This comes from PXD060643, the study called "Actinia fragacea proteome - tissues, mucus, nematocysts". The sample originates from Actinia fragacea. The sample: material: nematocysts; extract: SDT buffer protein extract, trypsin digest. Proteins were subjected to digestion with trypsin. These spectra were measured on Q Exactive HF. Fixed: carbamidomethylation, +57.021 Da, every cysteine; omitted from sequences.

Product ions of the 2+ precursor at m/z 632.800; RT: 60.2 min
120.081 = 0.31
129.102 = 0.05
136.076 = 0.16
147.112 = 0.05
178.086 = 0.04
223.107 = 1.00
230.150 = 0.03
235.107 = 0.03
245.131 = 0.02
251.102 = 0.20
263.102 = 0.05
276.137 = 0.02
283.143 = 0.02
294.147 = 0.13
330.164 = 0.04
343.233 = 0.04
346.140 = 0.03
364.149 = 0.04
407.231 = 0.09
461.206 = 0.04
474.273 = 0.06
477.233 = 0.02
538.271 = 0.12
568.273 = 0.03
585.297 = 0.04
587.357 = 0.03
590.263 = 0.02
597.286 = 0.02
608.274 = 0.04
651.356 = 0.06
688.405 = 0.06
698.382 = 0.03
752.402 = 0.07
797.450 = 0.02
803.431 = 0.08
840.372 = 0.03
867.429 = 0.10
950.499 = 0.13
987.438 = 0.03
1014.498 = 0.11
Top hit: SYFDTIMIM[Oxidation]K (prob. 99%)
PTMs: oxidation on M9; Explained intensity: 91%; Protein match: Gelsolin-like protein 1 isoform X1 (LOC116300252, A0A6P8IE70); Residues: 141-150; Residues the ladder does not order: S1-Y2
Ion assignments: 120.081: immonium F; 129.102: y1-H2O; 136.076: immonium Y; 147.112: y1; 223.107: a2; 230.150: y2-CH4SO; 235.107: int(FD-CO); 245.131: int(IM); 251.102: b2; 263.102: int(FD); 276.137: y2-H2O; 294.147: y2; 330.164: int(DTI); 343.233: y3-CH4SO; 346.140: int(FDT-H2O); 364.149: int(FDT); 407.231: y3; 461.206: int(DTIM); 474.273: y4-CH4SO; 477.233: int(FDTI); 538.271: y4; 587.357: y5-CH4SO; 651.356: y5; 688.405: y6-CH4SO; 752.402: y6; 803.431: y7-CH4SO; 867.429: y7; 950.499: y8-CH4SO; 1014.498: y8